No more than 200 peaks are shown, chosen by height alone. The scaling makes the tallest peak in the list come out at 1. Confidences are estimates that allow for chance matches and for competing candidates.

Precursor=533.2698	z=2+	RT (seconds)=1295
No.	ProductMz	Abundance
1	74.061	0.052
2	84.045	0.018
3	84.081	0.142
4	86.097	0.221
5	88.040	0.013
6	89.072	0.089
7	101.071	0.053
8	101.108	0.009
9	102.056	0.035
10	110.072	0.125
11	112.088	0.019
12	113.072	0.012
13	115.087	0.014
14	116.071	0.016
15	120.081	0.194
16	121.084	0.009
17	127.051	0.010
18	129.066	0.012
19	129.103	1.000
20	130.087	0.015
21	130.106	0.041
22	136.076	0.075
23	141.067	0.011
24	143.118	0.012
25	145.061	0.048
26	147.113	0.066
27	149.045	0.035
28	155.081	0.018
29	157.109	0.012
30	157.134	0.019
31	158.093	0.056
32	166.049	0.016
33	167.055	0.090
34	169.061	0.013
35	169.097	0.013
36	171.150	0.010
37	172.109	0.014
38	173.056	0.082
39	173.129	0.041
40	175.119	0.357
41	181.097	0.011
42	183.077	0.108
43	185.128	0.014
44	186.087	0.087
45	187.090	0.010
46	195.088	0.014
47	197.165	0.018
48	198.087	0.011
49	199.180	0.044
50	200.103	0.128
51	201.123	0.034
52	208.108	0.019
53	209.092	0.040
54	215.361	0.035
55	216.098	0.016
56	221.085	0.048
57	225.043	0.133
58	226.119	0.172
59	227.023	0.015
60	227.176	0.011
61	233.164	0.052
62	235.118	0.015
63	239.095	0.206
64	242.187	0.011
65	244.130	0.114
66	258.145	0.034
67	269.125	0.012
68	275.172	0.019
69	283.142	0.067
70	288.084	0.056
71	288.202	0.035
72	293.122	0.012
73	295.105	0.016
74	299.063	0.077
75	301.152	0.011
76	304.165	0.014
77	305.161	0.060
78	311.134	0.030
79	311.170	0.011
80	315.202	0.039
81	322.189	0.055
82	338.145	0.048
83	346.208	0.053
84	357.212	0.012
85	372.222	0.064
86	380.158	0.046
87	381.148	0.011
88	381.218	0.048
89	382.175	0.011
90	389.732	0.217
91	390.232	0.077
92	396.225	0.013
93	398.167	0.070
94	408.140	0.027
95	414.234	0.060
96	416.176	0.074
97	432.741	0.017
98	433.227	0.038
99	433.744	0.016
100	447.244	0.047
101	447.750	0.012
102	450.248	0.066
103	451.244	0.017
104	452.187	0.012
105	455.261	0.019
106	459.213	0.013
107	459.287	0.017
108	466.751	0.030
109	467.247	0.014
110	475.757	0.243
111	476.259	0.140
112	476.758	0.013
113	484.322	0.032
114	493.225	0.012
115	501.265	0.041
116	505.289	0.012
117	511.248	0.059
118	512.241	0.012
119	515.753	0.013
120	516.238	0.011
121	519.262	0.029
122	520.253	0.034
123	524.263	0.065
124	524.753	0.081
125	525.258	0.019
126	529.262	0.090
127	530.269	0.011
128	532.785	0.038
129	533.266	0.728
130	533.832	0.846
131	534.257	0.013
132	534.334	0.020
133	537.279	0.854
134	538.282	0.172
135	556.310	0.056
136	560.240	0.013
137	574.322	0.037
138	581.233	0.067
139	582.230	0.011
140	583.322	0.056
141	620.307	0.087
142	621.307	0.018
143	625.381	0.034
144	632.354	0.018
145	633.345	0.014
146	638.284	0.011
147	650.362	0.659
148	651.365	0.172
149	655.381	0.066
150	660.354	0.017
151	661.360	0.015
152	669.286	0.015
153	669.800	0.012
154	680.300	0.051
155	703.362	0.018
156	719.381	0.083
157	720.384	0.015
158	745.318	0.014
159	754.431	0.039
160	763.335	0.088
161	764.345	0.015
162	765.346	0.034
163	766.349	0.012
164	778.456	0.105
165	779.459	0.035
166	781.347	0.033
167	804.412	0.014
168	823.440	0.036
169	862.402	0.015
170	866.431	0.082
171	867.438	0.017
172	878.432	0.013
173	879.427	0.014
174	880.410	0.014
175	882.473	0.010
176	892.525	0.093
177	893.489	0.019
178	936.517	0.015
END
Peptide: DGDKISQFR
How sure: secure
Other candidates: none
Calculated monoisotopic mass: 1064.5251 Da
Precursor mass error: -0.0 ppm
Matched intensity: 50%
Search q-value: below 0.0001
Protein: Flavin reductase like domain-containing protein (FRAAL3430, Q0RK84)
Ions assigned: Imm-Q-NH3 (84.045) | Imm-K-NH3 (84.081) | Imm-L/I (86.097) | a1 (88.040) | Imm-Q (101.071) | Imm-K (101.108) | Imm-R-NH3 (112.088) | Imm-F (120.081) | Imm-F isotope (121.084) | a2 (145.061) | y1-H2O (157.109) | y1-NH3 (158.093) | b2 (173.056) | IS-CO internal (173.129) | y1 (175.119) | SQ-H2O internal (198.087) | IS internal (201.123) | SQ internal (216.098) | KI internal (242.187) | DK internal (244.130) | b3 (288.084) | GDK internal (301.152) | y2-NH3 (305.161) | y2 (322.189) | DKI internal (357.212) | y6-NH3++ (381.218) | y6++ (389.732) | y6++ isotope (390.232) | b4-H2O (398.167) | GDKI internal (414.234) | b4 (416.176) | y7++ (447.244) | y3 (450.248) | y8-H2O++ (466.751) | y8-NH3++ (467.247) | y8++ (475.757) | y8++ isotope (476.259) | y8++ 2nd isotope (476.758) | a5 (501.265) | b5-H2O (511.248) | b5-NH3 (512.241) | y4-H2O (519.262) | y4-NH3 (520.253) | prec-H2O++ (524.263) | prec-NH3++ (524.753) | prec-NH3++ isotope (525.258) | b5 (529.262) | b5 isotope (530.269) | prec++ (533.266) | y4 (537.279) | y4 isotope (538.282) | y5-H2O (632.354) | y5 (650.362) | y5 isotope (651.365) | y6 (778.456) | y6 isotope (779.459) | y7 (893.489)
Likely interfering peptide: AQYEDIAQK (2+, m/z 533.26): y1 (147.113) | b2 (200.103) | y2 (275.172) | y3 (346.208) | y5 (574.322) | y6 (703.362) | y7 (866.431)

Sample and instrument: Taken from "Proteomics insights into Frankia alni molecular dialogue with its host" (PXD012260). Organism(s): Frankia alni ACN14a. Experimental condition: strain: ACN14a. Proteins were subjected to digestion with trypsin. Data were collected on Q Exactive.